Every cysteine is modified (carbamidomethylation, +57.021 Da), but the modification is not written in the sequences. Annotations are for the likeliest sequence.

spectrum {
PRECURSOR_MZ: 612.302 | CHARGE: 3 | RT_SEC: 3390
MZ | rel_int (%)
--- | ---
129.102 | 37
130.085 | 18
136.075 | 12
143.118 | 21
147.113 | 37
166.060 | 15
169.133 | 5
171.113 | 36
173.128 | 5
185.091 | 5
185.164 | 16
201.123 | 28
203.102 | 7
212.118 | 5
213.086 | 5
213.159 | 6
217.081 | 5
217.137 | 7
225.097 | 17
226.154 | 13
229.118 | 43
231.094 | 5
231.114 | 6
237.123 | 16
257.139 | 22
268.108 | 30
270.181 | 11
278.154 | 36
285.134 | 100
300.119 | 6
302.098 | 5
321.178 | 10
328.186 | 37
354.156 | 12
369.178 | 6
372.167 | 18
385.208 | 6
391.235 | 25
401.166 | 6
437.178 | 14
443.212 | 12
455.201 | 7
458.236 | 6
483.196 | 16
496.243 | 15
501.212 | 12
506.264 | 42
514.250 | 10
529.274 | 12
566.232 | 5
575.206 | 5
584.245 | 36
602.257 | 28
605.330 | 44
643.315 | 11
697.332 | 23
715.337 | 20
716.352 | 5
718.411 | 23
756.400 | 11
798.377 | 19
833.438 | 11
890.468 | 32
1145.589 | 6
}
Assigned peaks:
ion	m/z
y1	147.113
y2	278.154
y3	391.235
y4	506.264
y5	605.330
y6	718.411
y7	833.438
y8	890.468
b2	285.134
b3	372.167
b4	501.212
b5	602.257
b6	715.337
y1-H2O	129.102
y1-NH3	130.085
b3-H2O	354.156
b4-H2O	483.196
b5-H2O	584.245
b6-H2O	697.332
b7-H2O	798.377
a2	257.139
int LV-CO	185.164
int DL-CO	201.123
int LV	213.159
int SE	217.081
int HS	225.097
int DL	229.118
int EGD	302.098
int DLV	328.186
int GDLV	385.208
int DLVD	443.212
ID: FHSETLTEGDLVDLMK (near certain)
Modified residues: none
Theoretical neutral mass: 1833.8819 Da
Share of listed intensity explained: 70%
Bond coverage: 13 of 15
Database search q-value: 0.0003
From protein: Carbonyl reductase [NADPH] 3 (CBR3, O75828)
Protein's organism: Homo sapiens
Measured neutral mass: 1833.884 Da
Residues the ladder does not order: F1-H2, T7-E8
Looks chimeric with: VAVIQFSDDPKVEFLLNAHSSK [z=4] - b2 171.113, b3 270.181, y3 321.178, y4 458.236, y5 529.274, y6 643.315, y7 756.400, y10 1145.589

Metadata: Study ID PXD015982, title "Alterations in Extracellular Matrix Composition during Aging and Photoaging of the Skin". The origin of the sample is Homo sapiens. The sample: material: skin, inner arm (sun-protected); extract: cellular fraction (NaCl/CHAPS). Proteolysis: trypsin. Acquisition was done on LTQ Orbitrap Velos.